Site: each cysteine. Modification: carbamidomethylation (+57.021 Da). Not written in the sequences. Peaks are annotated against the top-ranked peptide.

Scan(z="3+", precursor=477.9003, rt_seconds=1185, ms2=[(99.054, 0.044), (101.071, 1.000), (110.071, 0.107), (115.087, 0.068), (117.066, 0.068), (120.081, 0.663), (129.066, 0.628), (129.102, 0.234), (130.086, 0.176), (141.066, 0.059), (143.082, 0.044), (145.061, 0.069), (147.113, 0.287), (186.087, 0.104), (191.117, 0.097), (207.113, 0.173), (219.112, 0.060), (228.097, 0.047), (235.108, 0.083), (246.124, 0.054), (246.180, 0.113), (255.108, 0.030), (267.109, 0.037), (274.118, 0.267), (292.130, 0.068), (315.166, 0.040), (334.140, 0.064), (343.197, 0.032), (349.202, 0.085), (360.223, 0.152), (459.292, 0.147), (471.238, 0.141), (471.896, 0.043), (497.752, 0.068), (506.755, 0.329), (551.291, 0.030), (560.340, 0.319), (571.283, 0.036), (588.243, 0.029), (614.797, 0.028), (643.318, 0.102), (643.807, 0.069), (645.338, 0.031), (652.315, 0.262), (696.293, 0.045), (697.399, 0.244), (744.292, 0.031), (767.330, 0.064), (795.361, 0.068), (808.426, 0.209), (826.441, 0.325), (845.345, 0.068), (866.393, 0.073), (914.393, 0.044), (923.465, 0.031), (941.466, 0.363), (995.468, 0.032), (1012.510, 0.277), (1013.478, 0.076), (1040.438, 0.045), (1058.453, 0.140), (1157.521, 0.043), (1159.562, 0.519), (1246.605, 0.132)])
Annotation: {"147.113": "y1", "246.180": "y2", "360.223": "y3", "459.292": "y4", "560.340": "y5", "697.399": "y6", "349.202": "y6^2", "826.441": "y7", "941.466": "y8", "471.238": "y8^2", "1012.510": "y9", "506.755": "y9^2", "1159.562": "y10", "1246.605": "y11", "652.315": "y12^2", "129.066": "b2", "186.087": "b3", "129.102": "y1-18", "130.086": "y1-17", "343.197": "y3-17", "808.426": "y7-18", "923.465": "y8-18", "497.752": "y9-18^2", "571.283": "y10-18^2", "614.797": "y11-18^2", "643.807": "y12-17^2", "255.108": "b4-18", "588.243": "b7-18", "101.071": "a2", "471.896": "prec-18^3", "117.066": "internal-GS-28", "145.061": "internal-GS", "191.117": "internal-FA-28", "207.113": "internal-SF-28", "219.112": "internal-FA", "235.108": "internal-SF", "267.109": "internal-EH", "274.118": "internal-GSF-18", "292.130": "internal-GSF", "315.166": "internal-TVN", "334.140": "internal-FAD", "110.071": "immonium H", "120.081": "immonium F"}
Match: GAGSFADEHTVNVK - 99%
Modified residues: none
Intensity explained: 87%
Protein match: Dihydrolipoyl dehydrogenase (SMACR_08297, A0A8S8ZJB7)
Observed mass: 1430.679 Da
Residues whose order the peaks leave open: G1-A2

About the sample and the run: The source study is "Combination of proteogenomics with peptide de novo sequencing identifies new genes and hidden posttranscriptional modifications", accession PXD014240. Species: Sordaria macrospora. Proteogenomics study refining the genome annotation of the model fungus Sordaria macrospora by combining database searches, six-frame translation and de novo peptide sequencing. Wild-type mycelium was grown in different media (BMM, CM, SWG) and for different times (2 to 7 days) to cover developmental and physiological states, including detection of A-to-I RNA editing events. The sample: strain: R19027 (wild type); genotype: wild type; genome: PRJNA391581; material: mycelium; time: 7 days; medium: BMM liquid medium; method: trypsin digestion, pH 8. Digestion was done with trypsin.